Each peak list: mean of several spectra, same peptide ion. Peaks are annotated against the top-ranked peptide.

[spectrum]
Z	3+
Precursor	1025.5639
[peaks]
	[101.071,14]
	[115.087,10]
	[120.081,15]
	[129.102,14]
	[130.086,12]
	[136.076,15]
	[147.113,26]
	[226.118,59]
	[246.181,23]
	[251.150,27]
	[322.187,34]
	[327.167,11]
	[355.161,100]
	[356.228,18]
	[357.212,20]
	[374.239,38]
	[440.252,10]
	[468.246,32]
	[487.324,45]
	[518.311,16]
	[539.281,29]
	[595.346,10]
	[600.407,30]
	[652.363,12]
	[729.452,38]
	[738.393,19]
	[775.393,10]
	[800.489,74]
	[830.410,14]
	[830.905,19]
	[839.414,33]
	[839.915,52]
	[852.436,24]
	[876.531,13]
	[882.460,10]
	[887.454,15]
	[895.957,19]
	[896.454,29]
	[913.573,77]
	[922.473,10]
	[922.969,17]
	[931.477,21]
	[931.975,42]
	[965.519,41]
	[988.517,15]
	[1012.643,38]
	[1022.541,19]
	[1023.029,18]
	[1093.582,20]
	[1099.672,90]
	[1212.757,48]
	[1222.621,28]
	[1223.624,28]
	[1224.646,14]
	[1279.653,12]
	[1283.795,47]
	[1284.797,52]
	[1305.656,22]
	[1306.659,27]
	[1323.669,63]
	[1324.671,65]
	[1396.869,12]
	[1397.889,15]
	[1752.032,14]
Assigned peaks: 147.113 (y1 +K), 246.181 (y2 +V), 374.239 (y3 +Q), 487.324 (y4 +L), 600.407 (y5 +I), 729.452 (y6 +E), 800.489 (y7 +A), 913.573 (y8 +L), 1012.643 (y9 +V), 1099.672 (y10 +S), 1212.757 (y11 +I), 1283.795 (y12 +A), 1396.869 (y13 +I), 1752.032 (y16 +PQ[Deamidated]E), 251.150 (b2 +LH), 322.187 (b3 +A), 518.311 (b5 +PV), 738.393 (b7 +GY), 852.436 (b8 +N), 965.519 (b9 +I), 1022.541 (b10 +G), 1093.582 (b11 +A), 1222.621 (b12 +E), 1323.669 (b13 +T), 775.393 (b15++ +PQ[Deamidated]), 839.915 (b16++ +E), 896.454 (b17++ +I), 931.975 (b18++ +A), 988.517 (b19++ +I), 129.102 (y1-H2O), 130.086 (y1-NH3), 357.212 (y3-NH3), 356.228 (y6-H2O++), 1305.656 (b13-H2O), 830.905 (b16-H2O++), 887.454 (b17-H2O++), 922.969 (b18-H2O++), 1023.029 (b20-H2O++), 101.071 (imm(Q)), 136.076 (imm(Y)), 1223.624 (b12 M+1), 1224.646 (b12 M+2), 1284.797 (y12 M+1), 1306.659 (b13-H2O M+1), 1324.671 (b13 M+1), 1397.889 (y13 M+1)
Proposed sequence: LHAPVGYNIGAETPQ[Deamidated]EIAISVLAEILQVK (0.99)
Mods: deamidation on Q15
Chemical formula: C140H228N34O43
Intensity explained: 77%
Bonds covered: 24 of 28
Taxon: Escherichia coli
Stretches of unproven order: L1-H2, P4-V5, G6-Y7, P14-Q15

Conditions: The analysed material came from Escherichia coli. MS2 fragmentation method: HCD.